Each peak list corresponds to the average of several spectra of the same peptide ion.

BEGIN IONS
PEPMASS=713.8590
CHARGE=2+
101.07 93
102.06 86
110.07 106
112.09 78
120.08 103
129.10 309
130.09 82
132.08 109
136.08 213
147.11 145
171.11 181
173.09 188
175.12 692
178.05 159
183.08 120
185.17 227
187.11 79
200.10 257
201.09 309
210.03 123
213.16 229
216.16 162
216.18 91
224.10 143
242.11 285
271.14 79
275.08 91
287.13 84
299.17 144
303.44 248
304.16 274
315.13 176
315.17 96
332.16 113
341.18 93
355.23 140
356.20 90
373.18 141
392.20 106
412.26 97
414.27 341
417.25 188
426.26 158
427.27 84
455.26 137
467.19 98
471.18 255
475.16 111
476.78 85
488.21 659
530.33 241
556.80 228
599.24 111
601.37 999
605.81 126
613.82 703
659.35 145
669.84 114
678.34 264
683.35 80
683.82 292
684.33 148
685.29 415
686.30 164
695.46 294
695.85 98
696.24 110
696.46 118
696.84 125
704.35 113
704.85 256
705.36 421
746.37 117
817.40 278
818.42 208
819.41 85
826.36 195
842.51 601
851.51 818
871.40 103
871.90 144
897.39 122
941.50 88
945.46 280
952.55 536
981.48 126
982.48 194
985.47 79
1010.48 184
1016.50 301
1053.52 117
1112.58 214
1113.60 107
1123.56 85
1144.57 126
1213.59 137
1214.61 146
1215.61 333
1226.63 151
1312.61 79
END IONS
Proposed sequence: AENC(+57.02)THIALIER [99%]
PTMs: carbamidomethylation on C4; Molecular formula: C59H99N19O20S; Calculated mass: 1425.7034 Da; Intensity explained: 43%; Backbone bonds with an ion: 10 of 11
Interpreted peaks:
- 102.06: E immonium
- 110.07: H immonium
- 112.09: R-NH3 immonium
- 173.09: a(2)
- 175.12: y(1)
- 183.08: b(2)-H2O
- 201.09: b(2)
- 275.08: internal NC(+57.02)
- 287.13: a(3)
- 304.16: y(2)
- 315.13: b(3)
- 417.25: y(3)
- 426.26: y(7)^2
- 475.16: b(4)
- 476.78: y(8)^2
- 530.33: y(4)
- 556.80: y(9)^2
- 601.37: y(5)
- 613.82: y(10)^2
- 669.84: y(11)-NH3^2
- 678.34: y(11)^2
- 696.24: b(6)-NH3
- 704.85: precursor-H2O^2
- 705.36: precursor-NH3^2
- 826.36: b(7)
- 851.51: y(7)
- 897.39: b(8)
- 952.55: y(8)
- 982.48: a(9)
- 1010.48: b(9)
- 1112.58: y(9)
- 1113.60: y(9) isotope
- 1123.56: b(10)
- 1226.63: y(10)

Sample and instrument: The sample analysed here came from Escherichia coli. Fragmentation technique: HCD.